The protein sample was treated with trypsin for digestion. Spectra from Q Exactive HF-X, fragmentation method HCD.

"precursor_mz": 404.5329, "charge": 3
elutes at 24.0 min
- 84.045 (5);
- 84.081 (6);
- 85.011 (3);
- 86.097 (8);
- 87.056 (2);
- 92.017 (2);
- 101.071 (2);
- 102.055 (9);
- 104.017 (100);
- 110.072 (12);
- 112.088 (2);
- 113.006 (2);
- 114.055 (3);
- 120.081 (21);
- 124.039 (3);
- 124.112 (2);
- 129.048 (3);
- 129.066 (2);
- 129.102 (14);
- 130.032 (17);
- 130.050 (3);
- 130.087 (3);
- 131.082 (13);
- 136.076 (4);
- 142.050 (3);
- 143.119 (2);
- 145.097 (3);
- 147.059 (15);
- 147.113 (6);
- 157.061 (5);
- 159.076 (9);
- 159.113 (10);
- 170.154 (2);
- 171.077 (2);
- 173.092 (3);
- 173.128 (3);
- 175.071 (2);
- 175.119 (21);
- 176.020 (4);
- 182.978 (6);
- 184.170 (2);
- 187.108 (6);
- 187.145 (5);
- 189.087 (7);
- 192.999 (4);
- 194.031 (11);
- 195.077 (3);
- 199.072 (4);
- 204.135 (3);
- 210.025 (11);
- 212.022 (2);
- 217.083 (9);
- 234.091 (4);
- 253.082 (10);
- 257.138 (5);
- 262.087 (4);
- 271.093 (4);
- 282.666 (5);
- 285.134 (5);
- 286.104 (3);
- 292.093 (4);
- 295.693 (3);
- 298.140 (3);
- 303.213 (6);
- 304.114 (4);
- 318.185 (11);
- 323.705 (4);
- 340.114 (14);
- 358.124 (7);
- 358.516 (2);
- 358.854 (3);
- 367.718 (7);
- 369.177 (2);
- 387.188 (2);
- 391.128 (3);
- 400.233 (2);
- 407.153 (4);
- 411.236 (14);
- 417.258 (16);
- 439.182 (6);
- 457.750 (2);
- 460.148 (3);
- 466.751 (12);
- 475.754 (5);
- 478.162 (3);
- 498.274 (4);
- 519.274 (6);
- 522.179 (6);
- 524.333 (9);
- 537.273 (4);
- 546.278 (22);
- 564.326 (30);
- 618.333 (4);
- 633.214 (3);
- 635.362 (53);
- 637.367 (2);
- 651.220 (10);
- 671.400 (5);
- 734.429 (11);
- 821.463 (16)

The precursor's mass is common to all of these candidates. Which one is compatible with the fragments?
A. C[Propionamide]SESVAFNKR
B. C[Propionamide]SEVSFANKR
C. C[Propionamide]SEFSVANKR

C[Propionamide]SESVAFNKR, choice A.

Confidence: good
Ions assigned: immonium E-H2O 84.045; immonium K-NH3 84.081; immonium N 87.056; immonium E 102.055; immonium R-NH3 112.088; immonium F 120.081; a_1 147.059; y_1 175.119; a_2 234.091; b_2 262.087; y_4++ 282.666; internal SES-H2O 286.104; y_2 303.213; internal SES 304.114; y_5++ 318.185; y_6++ 367.718; internal ESVA 387.188; b_3 391.128; y_3-NH3 400.233; y_7++ 411.236; y_3 417.258; b_4-H2O 460.148; y_8-H2O++ 466.751; y_8++ 475.754; b_4 478.162; y_9++ 519.274; y_4 564.326; y_5-NH3 618.333; y_5 635.362; y_6 734.429; y_7 821.463